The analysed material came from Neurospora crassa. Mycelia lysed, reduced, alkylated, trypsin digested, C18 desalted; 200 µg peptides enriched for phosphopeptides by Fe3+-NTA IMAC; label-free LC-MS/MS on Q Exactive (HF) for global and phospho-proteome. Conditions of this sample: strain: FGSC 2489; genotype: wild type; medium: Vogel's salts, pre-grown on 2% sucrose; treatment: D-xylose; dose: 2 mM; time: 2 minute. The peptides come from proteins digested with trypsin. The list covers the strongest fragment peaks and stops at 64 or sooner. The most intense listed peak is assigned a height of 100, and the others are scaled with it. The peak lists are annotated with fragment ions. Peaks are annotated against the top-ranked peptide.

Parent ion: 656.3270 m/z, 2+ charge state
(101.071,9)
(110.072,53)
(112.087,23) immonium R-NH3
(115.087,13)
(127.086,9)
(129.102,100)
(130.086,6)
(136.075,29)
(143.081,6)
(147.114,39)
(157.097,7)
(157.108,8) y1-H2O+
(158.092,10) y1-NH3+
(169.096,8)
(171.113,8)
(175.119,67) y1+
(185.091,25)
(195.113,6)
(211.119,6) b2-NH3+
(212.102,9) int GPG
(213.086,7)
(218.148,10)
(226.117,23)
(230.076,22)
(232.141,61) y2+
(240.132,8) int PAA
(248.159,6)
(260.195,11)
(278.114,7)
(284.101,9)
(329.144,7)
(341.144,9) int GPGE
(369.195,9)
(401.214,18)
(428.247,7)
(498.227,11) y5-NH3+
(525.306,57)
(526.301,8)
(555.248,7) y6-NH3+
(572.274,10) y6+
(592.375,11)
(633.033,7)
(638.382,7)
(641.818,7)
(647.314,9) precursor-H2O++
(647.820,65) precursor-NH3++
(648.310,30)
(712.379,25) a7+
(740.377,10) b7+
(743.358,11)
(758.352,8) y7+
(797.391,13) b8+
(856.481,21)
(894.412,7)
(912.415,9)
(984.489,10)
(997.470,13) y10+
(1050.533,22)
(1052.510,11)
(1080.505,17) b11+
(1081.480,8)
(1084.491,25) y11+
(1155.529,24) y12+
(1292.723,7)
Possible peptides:
- RASPAAWGPGEGR, probability 90%
Formula: C56H86N20O17 | Error: -6.5 ppm | Bond coverage: 8 of 12 | Source protein: Translation initiation factor 4B (NCU00457, Q7RXY7) | Protein positions: 253-265 | Observed mass: 1310.639 Da | Residues the ladder does not order: P4-A6, P9-E11